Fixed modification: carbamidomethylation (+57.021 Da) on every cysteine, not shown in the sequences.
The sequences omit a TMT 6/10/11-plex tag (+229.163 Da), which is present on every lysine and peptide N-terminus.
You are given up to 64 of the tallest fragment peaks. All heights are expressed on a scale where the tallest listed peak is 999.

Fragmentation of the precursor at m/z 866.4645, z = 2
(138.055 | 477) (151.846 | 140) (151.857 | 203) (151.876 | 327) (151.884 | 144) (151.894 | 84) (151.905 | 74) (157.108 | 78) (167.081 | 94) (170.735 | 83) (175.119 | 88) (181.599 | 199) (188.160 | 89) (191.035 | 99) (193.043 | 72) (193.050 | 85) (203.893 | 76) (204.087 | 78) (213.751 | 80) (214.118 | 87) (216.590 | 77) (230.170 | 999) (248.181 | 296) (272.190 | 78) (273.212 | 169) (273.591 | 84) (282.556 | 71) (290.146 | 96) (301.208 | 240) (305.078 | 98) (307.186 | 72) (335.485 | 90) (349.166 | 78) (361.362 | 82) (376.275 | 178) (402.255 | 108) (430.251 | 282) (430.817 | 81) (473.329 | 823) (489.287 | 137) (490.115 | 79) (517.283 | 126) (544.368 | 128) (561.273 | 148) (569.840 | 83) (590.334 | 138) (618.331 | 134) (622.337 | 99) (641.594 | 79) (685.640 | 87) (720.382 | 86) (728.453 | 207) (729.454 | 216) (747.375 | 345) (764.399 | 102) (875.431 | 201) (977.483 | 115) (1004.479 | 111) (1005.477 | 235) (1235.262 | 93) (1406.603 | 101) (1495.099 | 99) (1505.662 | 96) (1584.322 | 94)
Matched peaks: y1 +K 376.275 | y2 +P 473.329 | y3 +A 544.368 | y5 +PS 728.453 | b1 +A 301.208 | b2 +E 430.251 | b3 +S 517.283 | b4 +T 618.331 | b5 +E 747.375 | b6 +Q 875.431 | b7 +E 1004.479 | a1 273.212 | a2 402.255 | a3 489.287 | a4 590.334 | whole tag 230.170
Peptide candidates:
  AESTEQEPSAPK	confident
Modified residues: only the fixed ones
Formula: C68[13C]8H124N16[15N]2O27
Calculated monoisotopic mass: 1730.9092 Da
Share of listed intensity explained: 43%
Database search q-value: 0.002
Neutral mass: 1730.914 Da

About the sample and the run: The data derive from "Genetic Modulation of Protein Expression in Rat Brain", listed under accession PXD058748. The biological material was derived from Rattus norvegicus. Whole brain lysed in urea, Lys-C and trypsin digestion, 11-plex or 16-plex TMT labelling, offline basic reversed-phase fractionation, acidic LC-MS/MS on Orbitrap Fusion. Sample details: material: whole brain. Protease for the digest: trypsin. These are HCD spectra acquired on Orbitrap Fusion.